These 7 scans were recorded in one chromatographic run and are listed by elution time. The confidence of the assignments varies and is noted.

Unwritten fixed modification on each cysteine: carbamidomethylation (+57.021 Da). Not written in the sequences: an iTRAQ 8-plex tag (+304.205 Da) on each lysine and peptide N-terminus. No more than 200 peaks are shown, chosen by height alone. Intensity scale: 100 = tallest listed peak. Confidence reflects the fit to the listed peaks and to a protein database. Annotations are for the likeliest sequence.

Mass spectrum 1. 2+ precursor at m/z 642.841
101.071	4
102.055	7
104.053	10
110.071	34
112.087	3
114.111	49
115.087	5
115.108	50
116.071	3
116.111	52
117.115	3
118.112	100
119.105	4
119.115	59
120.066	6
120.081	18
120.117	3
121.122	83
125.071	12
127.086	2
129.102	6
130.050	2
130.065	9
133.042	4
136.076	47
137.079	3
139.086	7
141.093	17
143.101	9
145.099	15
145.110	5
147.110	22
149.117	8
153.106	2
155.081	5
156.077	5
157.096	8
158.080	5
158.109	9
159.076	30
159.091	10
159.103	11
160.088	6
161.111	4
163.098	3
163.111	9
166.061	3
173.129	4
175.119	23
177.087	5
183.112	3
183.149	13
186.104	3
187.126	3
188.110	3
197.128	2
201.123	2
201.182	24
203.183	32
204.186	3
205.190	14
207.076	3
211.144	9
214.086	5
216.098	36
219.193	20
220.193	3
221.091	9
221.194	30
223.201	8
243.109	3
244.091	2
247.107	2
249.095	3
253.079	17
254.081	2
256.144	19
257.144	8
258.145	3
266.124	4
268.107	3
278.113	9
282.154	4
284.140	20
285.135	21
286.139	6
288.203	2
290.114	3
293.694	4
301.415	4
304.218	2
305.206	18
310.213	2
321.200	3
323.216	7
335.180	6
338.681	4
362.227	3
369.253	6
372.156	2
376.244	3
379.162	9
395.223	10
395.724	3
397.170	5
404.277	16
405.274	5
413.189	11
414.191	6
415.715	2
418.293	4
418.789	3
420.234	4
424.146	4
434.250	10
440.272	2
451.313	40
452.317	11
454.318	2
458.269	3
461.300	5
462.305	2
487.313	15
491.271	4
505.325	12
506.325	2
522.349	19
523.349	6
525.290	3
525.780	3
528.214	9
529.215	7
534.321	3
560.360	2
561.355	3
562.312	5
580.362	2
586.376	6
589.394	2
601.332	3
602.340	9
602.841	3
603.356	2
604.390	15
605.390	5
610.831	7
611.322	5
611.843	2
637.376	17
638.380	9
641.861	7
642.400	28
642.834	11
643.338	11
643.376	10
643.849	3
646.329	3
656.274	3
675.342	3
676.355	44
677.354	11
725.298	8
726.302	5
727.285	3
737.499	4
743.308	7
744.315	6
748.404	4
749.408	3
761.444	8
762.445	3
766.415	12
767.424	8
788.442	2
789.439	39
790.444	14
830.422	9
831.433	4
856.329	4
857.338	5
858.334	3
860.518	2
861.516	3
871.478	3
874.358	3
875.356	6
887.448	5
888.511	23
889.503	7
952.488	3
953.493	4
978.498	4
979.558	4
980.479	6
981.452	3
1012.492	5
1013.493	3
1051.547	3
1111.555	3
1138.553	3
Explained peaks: 177.087: y2 +GT | 397.170: y4 +YG | 434.250: b1 +E | 491.271: b2 +G | 562.312: b3 +A | 676.355: b4 +N | 789.439: b5 +L | 888.511: b6 +V | 102.055: y1-H2O | 159.076: y2-H2O | 216.098: y3-H2O | 379.162: y4-H2O | 871.478: b6-NH3 | 534.321: a3 | 761.444: a5 | 642.834: precursor^2 | 243.109: internal GAN | 278.113: internal YGG | 136.076: imm. Y | 114.111: reporter | 115.108: reporter | 116.111: reporter | 117.115: reporter | 118.112: reporter | 119.105: reporter | 119.115: reporter | 120.117: reporter | 121.122: reporter | 137.079: imm. Y M+1 | 643.338: precursor^2 M+1 | 677.354: b4 M+1 | 762.445: a5 M+1 | 790.444: b5 M+1
Best match: EGANLVYGGT
Posterior probability: 0.99
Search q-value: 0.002; Protein: 10-formyltetrahydrofolate dehydrogenase (C7M84_014802, A0A3R7PD39); Observed mass: 1283.667 Da

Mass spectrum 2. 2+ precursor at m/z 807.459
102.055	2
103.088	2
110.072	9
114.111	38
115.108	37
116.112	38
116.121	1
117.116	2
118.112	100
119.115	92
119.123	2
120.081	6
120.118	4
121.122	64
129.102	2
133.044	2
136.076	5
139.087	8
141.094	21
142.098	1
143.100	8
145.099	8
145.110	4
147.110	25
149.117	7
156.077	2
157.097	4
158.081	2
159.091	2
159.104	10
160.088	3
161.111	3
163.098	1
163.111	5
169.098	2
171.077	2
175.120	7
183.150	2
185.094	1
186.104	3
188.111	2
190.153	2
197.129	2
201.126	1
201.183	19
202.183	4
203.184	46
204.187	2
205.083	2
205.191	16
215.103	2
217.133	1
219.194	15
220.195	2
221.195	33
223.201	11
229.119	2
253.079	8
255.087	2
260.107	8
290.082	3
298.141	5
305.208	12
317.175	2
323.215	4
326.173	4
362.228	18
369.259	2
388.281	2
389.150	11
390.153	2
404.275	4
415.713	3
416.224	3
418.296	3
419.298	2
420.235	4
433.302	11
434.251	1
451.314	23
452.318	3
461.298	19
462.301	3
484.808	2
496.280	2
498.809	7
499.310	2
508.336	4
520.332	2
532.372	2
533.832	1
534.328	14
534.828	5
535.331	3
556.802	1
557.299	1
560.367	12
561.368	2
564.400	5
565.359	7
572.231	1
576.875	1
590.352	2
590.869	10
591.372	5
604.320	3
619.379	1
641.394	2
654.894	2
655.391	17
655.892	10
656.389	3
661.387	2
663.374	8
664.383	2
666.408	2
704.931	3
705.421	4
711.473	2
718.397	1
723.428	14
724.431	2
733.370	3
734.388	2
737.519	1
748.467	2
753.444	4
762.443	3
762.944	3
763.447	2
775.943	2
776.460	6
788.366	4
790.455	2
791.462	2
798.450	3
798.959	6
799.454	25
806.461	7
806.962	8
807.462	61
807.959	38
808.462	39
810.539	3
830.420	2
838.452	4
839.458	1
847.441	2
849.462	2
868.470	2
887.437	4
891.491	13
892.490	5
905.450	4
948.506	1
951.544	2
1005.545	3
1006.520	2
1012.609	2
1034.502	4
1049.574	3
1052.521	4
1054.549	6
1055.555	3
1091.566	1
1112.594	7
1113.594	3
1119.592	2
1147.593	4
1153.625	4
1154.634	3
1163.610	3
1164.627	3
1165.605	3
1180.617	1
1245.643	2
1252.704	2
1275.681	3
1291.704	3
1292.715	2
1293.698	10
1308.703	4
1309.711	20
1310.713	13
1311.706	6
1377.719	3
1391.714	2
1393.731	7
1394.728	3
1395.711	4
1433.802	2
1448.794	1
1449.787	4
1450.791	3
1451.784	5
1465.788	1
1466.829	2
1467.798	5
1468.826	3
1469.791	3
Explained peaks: 451.314: y1 +K | 508.336: y2 +G | 565.359: y3 +G | 666.408: y4 +T | 723.428: y5 +G | 838.452: y6 +D | 951.544: y7 +I | 404.275: b1 +V | 663.374: b3 +VC | 776.460: b4 +I | 891.491: b5 +D | 948.506: b6 +G | 1049.574: b7 +T | 1163.610: b9 +GG | 705.421: y5-H2O | 748.467: a4 | 798.450: precursor-H2O^2 | 798.959: precursor-NH3^2 | 807.462: precursor^2 | 133.044: imm. C(cam) | 114.111: reporter | 115.108: reporter | 116.112: reporter | 116.121: reporter | 117.116: reporter | 118.112: reporter | 119.115: reporter | 119.123: reporter | 120.118: reporter | 121.122: reporter | 452.318: y1 M+1 | 664.383: b3 M+1 | 724.431: y5 M+1 | 807.959: precursor^2 M+1 | 808.462: precursor^2 M+2 | 839.458: y6 M+1 | 892.490: b5 M+1
Best match: VVCIDGTGGK
Posterior probability: 0.90
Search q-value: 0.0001; Observed mass: 1612.903 Da

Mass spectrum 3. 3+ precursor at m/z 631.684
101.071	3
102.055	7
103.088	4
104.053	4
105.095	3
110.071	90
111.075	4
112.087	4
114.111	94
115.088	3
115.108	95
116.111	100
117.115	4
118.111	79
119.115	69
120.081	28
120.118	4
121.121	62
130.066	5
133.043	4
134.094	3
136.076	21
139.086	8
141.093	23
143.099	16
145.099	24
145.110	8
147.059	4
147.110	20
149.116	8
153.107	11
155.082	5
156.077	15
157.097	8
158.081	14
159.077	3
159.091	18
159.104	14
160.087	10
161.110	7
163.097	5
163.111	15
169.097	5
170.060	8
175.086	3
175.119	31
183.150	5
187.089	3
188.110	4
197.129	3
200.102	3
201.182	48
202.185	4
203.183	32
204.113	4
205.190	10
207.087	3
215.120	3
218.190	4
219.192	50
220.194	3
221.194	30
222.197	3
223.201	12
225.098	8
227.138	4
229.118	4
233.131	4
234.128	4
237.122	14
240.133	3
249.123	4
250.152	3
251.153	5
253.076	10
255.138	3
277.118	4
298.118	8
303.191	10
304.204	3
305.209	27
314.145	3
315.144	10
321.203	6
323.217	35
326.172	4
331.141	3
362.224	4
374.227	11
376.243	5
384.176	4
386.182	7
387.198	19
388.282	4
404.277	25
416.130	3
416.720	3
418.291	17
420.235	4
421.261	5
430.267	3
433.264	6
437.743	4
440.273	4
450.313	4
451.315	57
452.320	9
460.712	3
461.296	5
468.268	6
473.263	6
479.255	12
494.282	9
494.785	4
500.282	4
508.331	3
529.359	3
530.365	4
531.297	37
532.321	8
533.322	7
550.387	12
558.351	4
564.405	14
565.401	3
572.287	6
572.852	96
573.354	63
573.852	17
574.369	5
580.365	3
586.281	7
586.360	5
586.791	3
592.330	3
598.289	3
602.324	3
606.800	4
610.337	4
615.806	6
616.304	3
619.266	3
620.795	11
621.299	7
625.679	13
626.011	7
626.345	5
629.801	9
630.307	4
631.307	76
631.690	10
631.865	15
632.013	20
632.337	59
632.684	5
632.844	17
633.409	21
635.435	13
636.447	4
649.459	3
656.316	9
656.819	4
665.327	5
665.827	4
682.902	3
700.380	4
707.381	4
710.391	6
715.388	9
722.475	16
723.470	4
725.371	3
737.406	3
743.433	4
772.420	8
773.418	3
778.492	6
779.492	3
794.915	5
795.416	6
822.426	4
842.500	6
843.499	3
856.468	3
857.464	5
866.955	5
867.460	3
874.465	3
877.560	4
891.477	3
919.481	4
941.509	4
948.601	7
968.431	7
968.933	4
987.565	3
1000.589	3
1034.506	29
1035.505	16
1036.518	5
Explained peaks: 451.315: y1 +K | 564.405: y2 +L | 635.435: y3 +A | 722.475: y4 +S | 430.267: y5^2 +H | 473.263: b2 +Q[Ammonia-loss]G | 586.360: b3 +I | 715.388: b4 +E | 772.420: b5 +G | 919.481: b6 +F | 1034.506: b7 +D | 586.281: b8^2 +H | 629.801: b9^2 +S | 665.327: b10^2 +A | 842.500: y5-NH3 | 421.261: y5-H2O^2 | 620.795: b9-H2O^2 | 656.316: b10-H2O^2 | 558.351: a3 | 625.679: precursor-H2O^3 | 102.055: imm. E | 110.071: imm. H | 305.209: intact tag | 114.111: reporter | 115.108: reporter | 116.111: reporter | 117.115: reporter | 118.111: reporter | 119.115: reporter | 120.118: reporter | 121.121: reporter | 111.075: imm. H M+1 | 452.320: y1 M+1 | 621.299: b9-H2O^2 M+1 | 626.011: precursor-H2O^3 M+1 | 626.345: precursor-H2O^3 M+2 | 630.307: b9^2 M+1 | 656.819: b10-H2O^2 M+1 | 665.827: b10^2 M+1 | 773.418: b5 M+1 | 843.499: y5-NH3 M+1 | 1035.505: b7 M+1
Best match: Q[Ammonia-loss]GIEGFDHSALK
Posterior probability: 0.60
Observed mass: 1892.030 Da

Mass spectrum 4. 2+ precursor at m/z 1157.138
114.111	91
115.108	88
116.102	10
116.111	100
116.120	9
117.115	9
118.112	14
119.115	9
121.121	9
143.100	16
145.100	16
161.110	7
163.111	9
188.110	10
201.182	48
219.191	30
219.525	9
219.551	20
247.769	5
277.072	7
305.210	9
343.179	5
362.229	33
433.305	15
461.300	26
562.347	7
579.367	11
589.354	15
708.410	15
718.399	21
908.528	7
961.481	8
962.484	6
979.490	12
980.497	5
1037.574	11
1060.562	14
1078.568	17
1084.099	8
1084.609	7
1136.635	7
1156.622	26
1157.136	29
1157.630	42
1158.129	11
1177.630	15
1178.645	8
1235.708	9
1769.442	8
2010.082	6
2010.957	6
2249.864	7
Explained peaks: 579.367: y2 +KQ | 708.410: y3 +E | 908.528: y5 +TV | 1037.574: y6 +E | 1136.635: y7 +V | 1235.708: y8 +V | 362.229: b1 +G | 461.300: b2 +V | 589.354: b3 +Q | 718.399: b4 +E | 979.490: b7 +SSS | 1078.568: b8 +V | 1177.630: b9 +V | 1084.099: b15^2 | 562.347: y2-NH3 | 961.481: b7-H2O | 1060.562: b8-H2O | 433.305: a2 | 1157.136: precursor^2 | 305.210: intact tag | 114.111: reporter | 115.108: reporter | 116.102: reporter | 116.111: reporter | 116.120: reporter | 117.115: reporter | 118.112: reporter | 119.115: reporter | 121.121: reporter | 962.484: b7-H2O M+1 | 980.497: b7 M+1 | 1084.609: b15^2 M+1 | 1157.630: precursor^2 M+1 | 1158.129: precursor^2 M+2
Best match: GVQESSSVVVETVEKQ
Posterior probability: 0.99
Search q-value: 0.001; Protein: Putative filamin-A isoform X4 (C7M84_021889, A0A3R7Q393); Observed mass: 2312.261 Da

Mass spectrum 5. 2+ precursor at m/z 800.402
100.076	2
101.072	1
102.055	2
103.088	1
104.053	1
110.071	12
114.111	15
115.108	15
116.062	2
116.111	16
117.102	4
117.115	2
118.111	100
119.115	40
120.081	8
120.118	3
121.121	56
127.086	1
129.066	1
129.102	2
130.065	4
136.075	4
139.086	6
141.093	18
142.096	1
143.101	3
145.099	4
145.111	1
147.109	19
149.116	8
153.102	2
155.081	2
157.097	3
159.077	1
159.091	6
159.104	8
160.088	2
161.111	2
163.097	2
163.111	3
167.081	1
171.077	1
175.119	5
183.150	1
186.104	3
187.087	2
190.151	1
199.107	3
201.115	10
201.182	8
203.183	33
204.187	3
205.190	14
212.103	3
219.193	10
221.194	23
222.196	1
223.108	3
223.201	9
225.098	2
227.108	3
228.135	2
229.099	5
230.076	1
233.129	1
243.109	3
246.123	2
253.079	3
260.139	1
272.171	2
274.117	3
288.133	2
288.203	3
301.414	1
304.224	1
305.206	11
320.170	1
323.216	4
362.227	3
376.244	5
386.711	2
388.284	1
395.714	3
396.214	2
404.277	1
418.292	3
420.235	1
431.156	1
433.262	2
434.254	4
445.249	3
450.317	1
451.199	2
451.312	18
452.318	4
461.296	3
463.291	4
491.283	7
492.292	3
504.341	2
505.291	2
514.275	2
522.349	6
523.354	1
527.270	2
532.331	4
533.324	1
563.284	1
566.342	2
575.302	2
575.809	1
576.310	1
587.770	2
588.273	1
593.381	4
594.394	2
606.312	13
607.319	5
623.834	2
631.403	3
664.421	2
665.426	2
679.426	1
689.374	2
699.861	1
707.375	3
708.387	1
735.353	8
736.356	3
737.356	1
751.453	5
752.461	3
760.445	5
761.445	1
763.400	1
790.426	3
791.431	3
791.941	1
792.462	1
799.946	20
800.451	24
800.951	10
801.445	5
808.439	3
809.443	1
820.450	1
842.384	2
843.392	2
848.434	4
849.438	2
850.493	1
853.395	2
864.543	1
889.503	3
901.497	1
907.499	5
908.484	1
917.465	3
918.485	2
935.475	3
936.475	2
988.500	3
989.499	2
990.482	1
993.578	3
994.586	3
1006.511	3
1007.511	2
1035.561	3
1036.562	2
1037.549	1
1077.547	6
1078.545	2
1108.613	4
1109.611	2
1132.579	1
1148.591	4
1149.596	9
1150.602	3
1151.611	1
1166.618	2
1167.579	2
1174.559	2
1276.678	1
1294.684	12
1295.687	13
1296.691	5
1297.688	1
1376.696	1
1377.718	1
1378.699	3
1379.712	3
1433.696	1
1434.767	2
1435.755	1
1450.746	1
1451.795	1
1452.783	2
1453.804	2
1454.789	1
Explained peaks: 223.108: y2 +FG | 451.199: y4 +PM | 434.254: b1 +E | 505.291: b2 +A | 707.375: b4 +TT | 808.439: b5 +T | 907.499: b6 +V | 1035.561: b7 +Q | 1149.596: b8 +N | 1377.718: b10 +PM | 689.374: b4-H2O | 790.426: b5-H2O | 889.503: b6-H2O | 1132.579: b8-NH3 | 101.072: imm. Q | 102.055: imm. E | 104.053: imm. M | 114.111: reporter | 115.108: reporter | 116.111: reporter | 117.102: reporter | 117.115: reporter | 118.111: reporter | 119.115: reporter | 120.118: reporter | 121.121: reporter | 791.431: b5-H2O M+1 | 809.443: b5 M+1 | 1036.562: b7 M+1 | 1150.602: b8 M+1 | 1151.611: b8 M+2
Best match: EATTTVQNPMFG
Posterior probability: 0.80
Observed mass: 1598.789 Da

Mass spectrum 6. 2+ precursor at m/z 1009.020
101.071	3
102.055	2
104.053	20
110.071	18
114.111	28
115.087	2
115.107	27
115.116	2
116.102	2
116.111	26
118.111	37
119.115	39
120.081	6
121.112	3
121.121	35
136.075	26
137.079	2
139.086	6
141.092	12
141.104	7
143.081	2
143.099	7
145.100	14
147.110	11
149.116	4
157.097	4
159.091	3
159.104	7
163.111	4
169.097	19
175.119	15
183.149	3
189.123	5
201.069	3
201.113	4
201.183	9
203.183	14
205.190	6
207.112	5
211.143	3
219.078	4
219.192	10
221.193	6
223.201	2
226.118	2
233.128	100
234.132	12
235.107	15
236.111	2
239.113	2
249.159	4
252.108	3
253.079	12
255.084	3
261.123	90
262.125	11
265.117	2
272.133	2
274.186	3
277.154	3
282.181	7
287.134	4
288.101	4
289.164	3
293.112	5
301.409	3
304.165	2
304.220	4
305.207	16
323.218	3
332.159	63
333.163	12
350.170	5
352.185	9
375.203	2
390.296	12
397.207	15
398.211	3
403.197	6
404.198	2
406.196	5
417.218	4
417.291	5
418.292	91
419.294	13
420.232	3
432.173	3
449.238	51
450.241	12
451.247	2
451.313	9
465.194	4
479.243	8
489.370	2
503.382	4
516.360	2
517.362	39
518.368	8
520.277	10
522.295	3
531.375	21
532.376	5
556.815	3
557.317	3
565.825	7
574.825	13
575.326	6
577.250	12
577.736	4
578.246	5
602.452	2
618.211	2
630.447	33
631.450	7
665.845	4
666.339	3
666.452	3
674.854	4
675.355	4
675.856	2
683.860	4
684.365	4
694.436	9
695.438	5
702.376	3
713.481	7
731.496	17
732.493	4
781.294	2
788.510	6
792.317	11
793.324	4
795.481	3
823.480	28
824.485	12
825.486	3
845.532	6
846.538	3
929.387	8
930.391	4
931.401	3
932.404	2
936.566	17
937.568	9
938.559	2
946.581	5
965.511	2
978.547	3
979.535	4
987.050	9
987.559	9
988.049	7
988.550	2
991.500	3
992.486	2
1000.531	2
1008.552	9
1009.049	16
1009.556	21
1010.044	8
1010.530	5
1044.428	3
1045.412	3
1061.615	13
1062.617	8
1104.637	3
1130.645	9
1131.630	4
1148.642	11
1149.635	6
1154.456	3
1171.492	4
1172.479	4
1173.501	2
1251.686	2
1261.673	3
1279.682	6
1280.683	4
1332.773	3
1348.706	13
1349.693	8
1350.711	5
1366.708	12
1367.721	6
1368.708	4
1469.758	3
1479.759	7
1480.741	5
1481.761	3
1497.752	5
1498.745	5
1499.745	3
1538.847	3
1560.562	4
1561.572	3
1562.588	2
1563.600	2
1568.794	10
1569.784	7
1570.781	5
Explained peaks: 189.123: y2 +AV | 352.185: y3 +Y | 449.238: y4 +P | 520.277: y5 +A | 1172.479: y11 | 418.292: b1 +I | 517.362: b2 +V | 630.447: b3 +L | 731.496: b4 +T | 788.510: b5 +G | 845.532: b6 +G | 946.581: b7 +T | 1061.615: b8 +D | 1148.642: b9 +S | 1279.682: b10 +M | 1366.708: b11 +S | 1497.752: b12 +M | 1568.794: b13 +A | 713.481: b4-H2O | 1130.645: b9-H2O | 1261.673: b10-H2O | 1348.706: b11-H2O | 1479.759: b12-H2O | 390.296: a1 | 489.370: a2 | 602.452: a3 | 1251.686: a10 | 1469.758: a12 | 332.159: internal APY | 403.197: internal APYA | 104.053: imm. M | 136.075: imm. Y | 114.111: reporter | 115.107: reporter | 115.116: reporter | 116.102: reporter | 116.111: reporter | 118.111: reporter | 119.115: reporter | 121.112: reporter | 121.121: reporter | 137.079: imm. Y M+1 | 333.163: internal APY M+1 | 404.198: internal APYA M+1 | 419.294: b1 M+1 | 450.241: y4 M+1 | 451.247: y4 M+2 | 518.368: b2 M+1 | 631.450: b3 M+1 | 732.493: b4 M+1 | 846.538: b6 M+1 | 1062.617: b8 M+1 | 1280.683: b10 M+1 | 1367.721: b11 M+1 | 1498.745: b12 M+1 | 1499.745: b12 M+2 | 1569.784: b13 M+1 | 1570.781: b13 M+2
Best match: IVLTGGTDSMSMAPYAV
Posterior probability: 0.99
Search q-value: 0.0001; Protein: 3-ketoacyl-CoA thiolase, mitochondrial (C7M84_010814, A0A3R7PGB4); Observed mass: 2016.025 Da

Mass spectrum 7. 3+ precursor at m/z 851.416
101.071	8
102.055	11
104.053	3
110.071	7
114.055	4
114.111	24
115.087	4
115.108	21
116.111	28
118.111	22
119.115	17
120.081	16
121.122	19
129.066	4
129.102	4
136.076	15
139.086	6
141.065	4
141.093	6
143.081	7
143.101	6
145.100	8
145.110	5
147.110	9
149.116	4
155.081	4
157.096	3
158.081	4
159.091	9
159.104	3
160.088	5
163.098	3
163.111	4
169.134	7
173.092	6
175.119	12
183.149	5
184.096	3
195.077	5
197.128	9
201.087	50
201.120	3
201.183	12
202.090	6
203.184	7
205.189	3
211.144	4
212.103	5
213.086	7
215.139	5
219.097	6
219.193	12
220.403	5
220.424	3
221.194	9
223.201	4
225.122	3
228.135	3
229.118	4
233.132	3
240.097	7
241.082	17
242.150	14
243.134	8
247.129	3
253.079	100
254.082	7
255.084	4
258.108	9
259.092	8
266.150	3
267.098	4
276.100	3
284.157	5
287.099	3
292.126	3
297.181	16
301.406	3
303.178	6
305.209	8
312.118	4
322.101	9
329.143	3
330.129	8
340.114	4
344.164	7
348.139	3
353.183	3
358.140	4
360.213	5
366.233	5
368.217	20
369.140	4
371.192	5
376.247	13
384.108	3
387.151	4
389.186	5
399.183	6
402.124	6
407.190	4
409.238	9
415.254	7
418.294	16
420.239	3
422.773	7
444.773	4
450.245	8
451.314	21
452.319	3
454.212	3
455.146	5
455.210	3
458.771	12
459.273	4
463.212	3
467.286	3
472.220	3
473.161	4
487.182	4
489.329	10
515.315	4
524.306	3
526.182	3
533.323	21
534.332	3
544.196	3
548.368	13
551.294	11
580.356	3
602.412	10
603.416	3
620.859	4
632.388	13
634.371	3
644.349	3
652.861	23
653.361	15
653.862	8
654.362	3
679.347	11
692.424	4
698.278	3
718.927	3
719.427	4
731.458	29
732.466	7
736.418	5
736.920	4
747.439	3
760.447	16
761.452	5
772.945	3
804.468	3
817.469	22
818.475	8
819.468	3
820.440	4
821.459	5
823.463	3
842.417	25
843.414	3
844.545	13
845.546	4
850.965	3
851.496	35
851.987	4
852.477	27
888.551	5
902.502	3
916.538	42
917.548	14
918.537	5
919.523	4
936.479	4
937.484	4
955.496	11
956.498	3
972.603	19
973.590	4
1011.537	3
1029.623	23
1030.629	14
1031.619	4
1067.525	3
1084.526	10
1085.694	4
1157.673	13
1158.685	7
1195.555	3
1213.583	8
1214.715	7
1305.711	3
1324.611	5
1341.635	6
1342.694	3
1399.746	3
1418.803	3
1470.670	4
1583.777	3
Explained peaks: 219.097: y2 +EA | 348.139: y3 +E | 418.294: b1 +I | 533.323: b2 +D | 632.388: b3 +V | 760.447: b4 +Q | 817.469: b5 +G | 916.538: b6 +V | 1029.623: b7 +I | 1157.673: b8 +Q | 201.087: y2-H2O | 330.129: y3-H2O | 515.315: b2-H2O | 258.108: internal DAA | 287.099: internal GGGD | 329.143: internal DAAA | 389.186: internal IQM[Oxidation] | 101.071: imm. Q | 102.055: imm. E | 104.053: imm. M | 305.209: intact tag | 114.111: reporter | 115.108: reporter | 116.111: reporter | 118.111: reporter | 119.115: reporter | 121.122: reporter | 202.090: y2-H2O M+1 | 761.452: b4 M+1 | 818.475: b5 M+1 | 917.548: b6 M+1 | 1030.629: b7 M+1 | 1158.685: b8 M+1
Best match: IDVQGVIQM[Oxidation]LTAGGGDDAAAEEA via the M+1 peak
Posterior probability: 0.90
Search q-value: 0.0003; Protein: Myosin regulatory light chain 2 (C7M84_013542, B7SNI3); Observed mass: 2551.226 Da (M+1 peak)

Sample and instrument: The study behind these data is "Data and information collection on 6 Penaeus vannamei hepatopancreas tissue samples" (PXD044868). Organism of origin: Penaeus vannamei. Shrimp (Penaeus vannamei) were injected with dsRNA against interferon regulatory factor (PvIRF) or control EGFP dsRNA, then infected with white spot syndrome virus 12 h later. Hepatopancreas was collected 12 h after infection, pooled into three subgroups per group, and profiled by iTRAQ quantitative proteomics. Experimental condition: material: hepatopancreas; treatment: white spot syndrome virus infection; time: 12 h post infection. Protease used: trypsin. Which instrument? Q Exactive HF.